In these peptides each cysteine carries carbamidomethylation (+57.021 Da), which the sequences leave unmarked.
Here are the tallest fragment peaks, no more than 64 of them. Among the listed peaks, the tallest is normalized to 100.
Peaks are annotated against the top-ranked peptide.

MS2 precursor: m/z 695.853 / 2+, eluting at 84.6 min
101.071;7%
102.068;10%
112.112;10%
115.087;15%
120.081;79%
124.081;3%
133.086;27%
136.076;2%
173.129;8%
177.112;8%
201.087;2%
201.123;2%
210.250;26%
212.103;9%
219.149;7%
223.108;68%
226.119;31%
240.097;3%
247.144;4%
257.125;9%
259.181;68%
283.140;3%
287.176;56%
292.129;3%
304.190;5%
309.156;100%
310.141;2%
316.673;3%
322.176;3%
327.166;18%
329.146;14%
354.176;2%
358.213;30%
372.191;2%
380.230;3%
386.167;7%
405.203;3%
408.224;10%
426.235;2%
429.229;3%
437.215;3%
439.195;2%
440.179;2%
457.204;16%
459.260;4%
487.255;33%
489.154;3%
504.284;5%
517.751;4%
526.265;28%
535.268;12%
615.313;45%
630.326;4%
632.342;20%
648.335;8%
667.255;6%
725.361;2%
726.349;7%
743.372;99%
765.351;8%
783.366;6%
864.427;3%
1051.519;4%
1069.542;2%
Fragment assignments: PQT-H2O internal 309.16 | b6 743.37 | immonium F 120.08 | a2 259.18 | y2 223.11 | b2 287.18 | b5 615.31 | b4 487.26 | QP internal 226.12 | b3 358.21 | PQT internal 327.17 | AEQQ internal 457.20 | AEQ internal 329.15 | QQ internal 257.13 | y6 648.34 | TV-CO internal 173.13 | immonium Q 101.07 | EQQ internal 386.17 | VF-CO internal 219.15 | b6-NH3 726.35 | y6-H2O 630.33 | VF internal 247.14 | a4 459.26 | b9-H2O 1051.52 | y3 322.18 | TV internal 201.12 | PQTV internal 426.24 | b6-H2O 725.36 | QQP internal 354.18 | AE internal 201.09
Top hit: [Delta:H(2)C(2)]-FLAEQQPQTVFG
Est. probability: 85%
Other candidates: other (confidence 15%)
Matched intensity: 74%; Cleavages seen: 7 of 11; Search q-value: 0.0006; Source protein: Slr0552 protein (slr0552, Q55514); Protein's organism: Synechocystis sp.; Order not fixed by the main ion series: F1-L2, P7-T9, F11-G12

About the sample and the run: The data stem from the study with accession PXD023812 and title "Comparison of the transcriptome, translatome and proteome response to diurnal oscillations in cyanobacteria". The analysed material came from Synechocystis sp. PCC 6803 substr. GT-I. Protease for the digest: trypsin. Spectra from Q Exactive HF, fragmentation method HCD.